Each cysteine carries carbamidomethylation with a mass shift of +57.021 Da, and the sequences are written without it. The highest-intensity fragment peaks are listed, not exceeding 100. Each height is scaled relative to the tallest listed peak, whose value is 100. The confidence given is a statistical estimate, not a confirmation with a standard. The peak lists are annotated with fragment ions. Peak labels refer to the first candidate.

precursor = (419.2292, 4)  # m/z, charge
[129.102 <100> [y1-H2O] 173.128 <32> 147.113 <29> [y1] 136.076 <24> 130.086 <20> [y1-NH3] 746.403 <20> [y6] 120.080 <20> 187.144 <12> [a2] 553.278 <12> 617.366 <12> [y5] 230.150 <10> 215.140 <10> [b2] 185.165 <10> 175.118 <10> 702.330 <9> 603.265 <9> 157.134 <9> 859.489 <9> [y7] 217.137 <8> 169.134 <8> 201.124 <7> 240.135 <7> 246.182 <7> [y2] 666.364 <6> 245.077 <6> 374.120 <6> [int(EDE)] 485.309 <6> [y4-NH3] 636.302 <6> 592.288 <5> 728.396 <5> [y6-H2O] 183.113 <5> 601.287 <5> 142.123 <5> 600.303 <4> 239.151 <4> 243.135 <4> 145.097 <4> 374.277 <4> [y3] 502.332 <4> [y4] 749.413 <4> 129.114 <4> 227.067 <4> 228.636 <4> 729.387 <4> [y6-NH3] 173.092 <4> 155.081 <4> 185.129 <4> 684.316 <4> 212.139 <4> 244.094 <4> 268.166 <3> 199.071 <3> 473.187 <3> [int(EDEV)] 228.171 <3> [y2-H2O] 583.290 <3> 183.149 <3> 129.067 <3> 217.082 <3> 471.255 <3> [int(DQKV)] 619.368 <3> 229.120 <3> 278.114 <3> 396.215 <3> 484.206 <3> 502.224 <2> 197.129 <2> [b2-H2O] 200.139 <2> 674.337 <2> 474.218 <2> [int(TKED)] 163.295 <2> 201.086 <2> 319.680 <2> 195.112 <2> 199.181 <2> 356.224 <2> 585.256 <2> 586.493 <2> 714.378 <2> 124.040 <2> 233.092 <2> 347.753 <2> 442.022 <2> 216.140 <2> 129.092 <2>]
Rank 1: ITKEDEVIEDQKVK
Assignment confidence: 0.99
Monoisotopic mass: 1672.8883 Da
Intensity explained: 44%
Order taken from the database: I1-T2, K3-V7

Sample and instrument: The protease here was trypsin. The mass spectrometer used was Q Exactive HF, with HCD as the fragmentation method.